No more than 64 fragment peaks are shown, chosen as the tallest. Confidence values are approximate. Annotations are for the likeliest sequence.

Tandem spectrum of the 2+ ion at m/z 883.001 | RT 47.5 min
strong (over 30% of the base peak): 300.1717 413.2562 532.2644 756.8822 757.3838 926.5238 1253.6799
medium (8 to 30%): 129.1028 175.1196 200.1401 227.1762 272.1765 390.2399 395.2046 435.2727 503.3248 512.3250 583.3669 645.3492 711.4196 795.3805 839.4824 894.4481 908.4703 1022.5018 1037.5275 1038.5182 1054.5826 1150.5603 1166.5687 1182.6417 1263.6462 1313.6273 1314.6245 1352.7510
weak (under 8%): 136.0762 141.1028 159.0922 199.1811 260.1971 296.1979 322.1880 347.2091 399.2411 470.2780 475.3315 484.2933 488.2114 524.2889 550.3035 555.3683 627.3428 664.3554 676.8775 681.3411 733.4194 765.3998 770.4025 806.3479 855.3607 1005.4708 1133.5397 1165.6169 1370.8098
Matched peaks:
| m/z | ion |
|---|---|
| 175.1196 | y1 +R |
| 395.2046 | y3 +GY |
| 532.2644 | y4 +H |
| 645.3492 | y5 +I |
| 926.5238 | y8 +PAL |
| 1054.5826 | y9 +Q |
| 1182.6417 | y10 +Q |
| 1253.6799 | y11 +A |
| 627.3428 | y11 2+ |
| 1352.7510 | y12 +V |
| 676.8775 | y12 2+ |
| 733.4194 | y13 2+ +L |
| 300.1717 | b2 +LW |
| 413.2562 | b3 +L |
| 512.3250 | b4 +V |
| 583.3669 | b5 +A |
| 711.4196 | b6 +Q |
| 839.4824 | b7 +Q |
| 1370.8098 | b12 |
| 1165.6169 | y10-NH3 |
| 272.1765 | a2 |
| 555.3683 | a5 |
| 399.2411 | int. WLV |
| 435.2727 | int. ALIH |
| 470.2780 | int. WLVA |
| 136.0762 | Y immonium |
| 159.0922 | W immonium |
Top hit: LWLVAQQPALIHGYR (prob. 0.99)
Molecular formula: C84H129N23O19
Theoretical neutral mass: 1763.9835 Da
Matched intensity: 54%
Protein's organism: Homo sapiens
Neutral mass: 1763.987 Da
Further peaks fit a co-eluting peptide: LLYLLQQETSSTELK, 2+, precursor 883.49. Ions: b2 227.1762, y2 260.1971, b3 390.2399, b4 503.3248, y6 664.3554, y7 765.3998, y8 894.4481, y9 1022.5018, y10 1150.5603, y11 1263.6462

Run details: The sample was sourced from Homo sapiens. Fragment ions were generated by HCD.